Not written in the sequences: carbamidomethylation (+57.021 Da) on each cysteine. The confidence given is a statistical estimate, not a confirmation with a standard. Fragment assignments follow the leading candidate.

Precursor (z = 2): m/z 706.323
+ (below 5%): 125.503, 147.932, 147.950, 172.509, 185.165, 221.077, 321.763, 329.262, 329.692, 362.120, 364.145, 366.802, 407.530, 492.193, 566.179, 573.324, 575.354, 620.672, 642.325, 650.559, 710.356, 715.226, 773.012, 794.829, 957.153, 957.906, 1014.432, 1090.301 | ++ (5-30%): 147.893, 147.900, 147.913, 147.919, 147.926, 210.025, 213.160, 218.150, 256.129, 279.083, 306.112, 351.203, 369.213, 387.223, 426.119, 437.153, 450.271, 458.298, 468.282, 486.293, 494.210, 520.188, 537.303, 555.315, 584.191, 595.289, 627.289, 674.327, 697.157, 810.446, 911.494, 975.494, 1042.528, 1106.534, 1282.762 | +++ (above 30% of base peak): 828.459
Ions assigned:
218.150,y2
828.459,y8
975.494,y9
1106.534,y10
627.289,y11²⁺
306.112,b3
437.153,b4
584.191,b5
810.446,y8-H2O
911.494,y9-CH4SO
595.289,y11-CH4SO²⁺
520.188,b5-CH4SO
566.179,b5-H2O
674.327,prec-CH4SO²⁺
426.119,M(ox)MM(ox) internal
Sequences that fit:
- SAM(ox)MM(ox)PTNGQIAK, 0.90
Modifications: oxidation on M3 and oxidation on M5
Formula: C56H98N16O20S3
Theoretical neutral mass: 1410.6305 Da
Cleavages seen: 5 of 12
From protein: Ubiquinone/menaquinone biosynthesis methlytransferase UbiE (cbdbA349, A0A916KLU1)
Residues: 214-226
Precursor neutral mass: 1410.631 Da

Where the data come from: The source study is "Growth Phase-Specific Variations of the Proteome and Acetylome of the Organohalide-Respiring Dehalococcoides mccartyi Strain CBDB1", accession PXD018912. Source organism: Dehalococcoides mccartyi CBDB1. Experimental condition: strain: CBDB1; material: cells; medium: carbonate-buffered synthetic medium with acetate, hydrogen and 1,2,3-trichlorobenzene. Protease: trypsin.